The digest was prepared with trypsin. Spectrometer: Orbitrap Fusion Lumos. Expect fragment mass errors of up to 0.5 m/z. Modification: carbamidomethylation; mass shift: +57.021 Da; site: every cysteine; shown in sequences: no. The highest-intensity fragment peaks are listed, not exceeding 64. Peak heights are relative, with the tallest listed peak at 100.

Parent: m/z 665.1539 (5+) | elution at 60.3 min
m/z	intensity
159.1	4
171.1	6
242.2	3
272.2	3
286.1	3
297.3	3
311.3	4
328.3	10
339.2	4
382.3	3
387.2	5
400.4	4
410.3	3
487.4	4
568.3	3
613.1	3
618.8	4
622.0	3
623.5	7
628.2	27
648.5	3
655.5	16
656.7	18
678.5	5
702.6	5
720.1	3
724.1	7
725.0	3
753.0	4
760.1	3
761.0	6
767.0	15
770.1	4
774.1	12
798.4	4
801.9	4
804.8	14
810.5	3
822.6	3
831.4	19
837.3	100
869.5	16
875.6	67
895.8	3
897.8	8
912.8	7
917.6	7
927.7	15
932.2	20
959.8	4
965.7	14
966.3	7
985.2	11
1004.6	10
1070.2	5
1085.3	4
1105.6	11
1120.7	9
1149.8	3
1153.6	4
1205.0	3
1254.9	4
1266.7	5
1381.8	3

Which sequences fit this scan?
LGASVTGIDPLEENIRTAELHTSFDPALAKR
Probability: 99%

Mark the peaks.
b_2 (171.1), b_3 (242.2), y_6^2 (328.3), b_5-H2O (410.3), y_4 (487.4), b_7-H2O (568.3), y_11^2 (622.0), y_6 (655.5), y_12^2 (678.5), y_20^3 (767.0), y_21^3 (804.8), y_22^3 (837.3), y_23-H2O^3 or y_23-NH3^3 (869.5), y_8 (917.6), y_25^3 (932.2), y_26^3 (965.7), y_9 (1004.6), y_19^2 (1085.3), y_10 (1105.6), y_20^2 (1149.8), b_12 (1153.6), y_22^2 (1254.9)

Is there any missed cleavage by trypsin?
2 skipped, after R16 and K30.

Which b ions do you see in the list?
b2, b3 and b12.